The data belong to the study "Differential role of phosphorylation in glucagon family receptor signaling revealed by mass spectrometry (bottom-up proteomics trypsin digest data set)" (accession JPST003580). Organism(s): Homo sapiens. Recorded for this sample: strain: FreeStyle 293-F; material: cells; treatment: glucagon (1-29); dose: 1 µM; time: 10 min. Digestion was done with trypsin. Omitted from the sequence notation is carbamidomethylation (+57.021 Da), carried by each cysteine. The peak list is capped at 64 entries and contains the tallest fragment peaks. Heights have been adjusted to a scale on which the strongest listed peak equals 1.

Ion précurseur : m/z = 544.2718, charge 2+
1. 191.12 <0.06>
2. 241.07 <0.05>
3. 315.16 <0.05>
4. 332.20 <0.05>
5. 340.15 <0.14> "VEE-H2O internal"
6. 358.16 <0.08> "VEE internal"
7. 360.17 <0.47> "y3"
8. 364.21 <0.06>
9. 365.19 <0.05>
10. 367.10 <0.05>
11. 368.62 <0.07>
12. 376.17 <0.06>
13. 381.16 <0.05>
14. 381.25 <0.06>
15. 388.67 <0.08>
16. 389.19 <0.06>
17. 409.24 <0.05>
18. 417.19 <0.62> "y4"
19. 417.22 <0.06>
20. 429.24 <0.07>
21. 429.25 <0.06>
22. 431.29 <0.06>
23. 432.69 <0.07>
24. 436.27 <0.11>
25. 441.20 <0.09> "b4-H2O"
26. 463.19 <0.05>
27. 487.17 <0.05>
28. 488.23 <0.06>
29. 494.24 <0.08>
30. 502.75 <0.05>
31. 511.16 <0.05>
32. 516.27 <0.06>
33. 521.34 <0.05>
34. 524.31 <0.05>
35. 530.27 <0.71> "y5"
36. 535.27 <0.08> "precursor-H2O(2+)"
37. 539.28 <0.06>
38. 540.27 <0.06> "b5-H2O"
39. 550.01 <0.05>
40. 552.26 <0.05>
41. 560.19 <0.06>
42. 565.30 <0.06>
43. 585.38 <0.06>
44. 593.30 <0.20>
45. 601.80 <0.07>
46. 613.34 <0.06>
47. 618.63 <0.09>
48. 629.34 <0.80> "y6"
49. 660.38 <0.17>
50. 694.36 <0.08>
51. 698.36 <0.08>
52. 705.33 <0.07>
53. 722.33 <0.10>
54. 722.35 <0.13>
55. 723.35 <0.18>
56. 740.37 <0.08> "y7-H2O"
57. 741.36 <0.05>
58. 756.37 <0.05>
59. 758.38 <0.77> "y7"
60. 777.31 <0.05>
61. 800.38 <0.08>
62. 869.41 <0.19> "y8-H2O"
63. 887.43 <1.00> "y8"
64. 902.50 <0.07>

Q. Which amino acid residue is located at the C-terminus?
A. Glycine, written G.

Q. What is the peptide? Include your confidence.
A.
  TVEEVLGHFG: 0.99

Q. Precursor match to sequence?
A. The m/z should be 544.2746 in theory, so the error is -5.1 ppm.

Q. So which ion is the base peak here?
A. The peak at m/z 887.43 is assigned to y8, which represents the last 8 residues (EEVLGHFG), charge 1+.

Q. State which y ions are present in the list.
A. y3, y4, y5, y6, y7 and y8.

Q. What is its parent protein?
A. Sarcoplasmic/endoplasmic reticulum calcium ATPase 2 (ATP2A2, P16615), residues 8 to 17.